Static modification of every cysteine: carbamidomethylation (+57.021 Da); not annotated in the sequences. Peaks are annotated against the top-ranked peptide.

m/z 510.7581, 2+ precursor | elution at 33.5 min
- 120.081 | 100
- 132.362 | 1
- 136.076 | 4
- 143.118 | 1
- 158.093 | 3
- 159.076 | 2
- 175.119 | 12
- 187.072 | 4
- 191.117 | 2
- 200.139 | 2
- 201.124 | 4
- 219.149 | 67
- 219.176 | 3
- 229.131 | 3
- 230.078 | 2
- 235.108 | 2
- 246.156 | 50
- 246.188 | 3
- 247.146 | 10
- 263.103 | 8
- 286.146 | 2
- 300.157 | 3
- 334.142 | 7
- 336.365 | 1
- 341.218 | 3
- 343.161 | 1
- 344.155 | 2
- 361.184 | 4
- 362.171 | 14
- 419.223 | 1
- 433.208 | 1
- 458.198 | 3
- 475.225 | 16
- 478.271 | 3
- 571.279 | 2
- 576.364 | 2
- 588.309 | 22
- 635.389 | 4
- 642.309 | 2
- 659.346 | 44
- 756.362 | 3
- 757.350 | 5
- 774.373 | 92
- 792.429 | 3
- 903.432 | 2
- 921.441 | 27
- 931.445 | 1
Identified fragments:
mz,ion
175.119,y_1+ +R
246.156,y_2+ +A
361.184,y_3+ +D
475.225,y_4+ +N
588.309,y_5+ +L
659.346,y_6+ +A
774.373,y_7+ +D
921.441,y_8+ +F
247.146,b_2+ +VF
362.171,b_3+ +D
433.208,b_4+ +A
158.093,y_1-NH3+
458.198,y_4-NH3+
571.279,y_5-NH3+
286.146,y_5-NH3++
756.362,y_7-H2O+
903.432,y_8-H2O+
229.131,b_2-H2O+
757.350,b_7-H2O+
219.149,a_2+
159.076,int. DA-CO
187.072,int. DA
230.078,int. ND
235.108,int. FD-CO
263.103,int. FD
300.157,int. DAL
334.142,int. FDA
343.161,int. LND
120.081,imm(F)
Peptide matches:
- VFDALNDAR, probability 99%
Molecular formula: C44H69N13O15 | Calculated mass: 1019.5036 Da | Backbone bonds with an ion: 8 of 8 | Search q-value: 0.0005 | Observed mass: 1019.502 Da

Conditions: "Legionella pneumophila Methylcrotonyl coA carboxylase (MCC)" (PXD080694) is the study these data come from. The study covers Legionella pneumophila subsp. pneumophila and Legionella pneumophila subsp. pneumophila str. Philadelphia 1. Sample conditions: strain: Philadelphia 1 (ATCC 33152); extract: StrepXT affinity purification, SDS-PAGE gel band. The protease used was trypsin. The mass spectrometer used for acquisition was Orbitrap Exploris 240.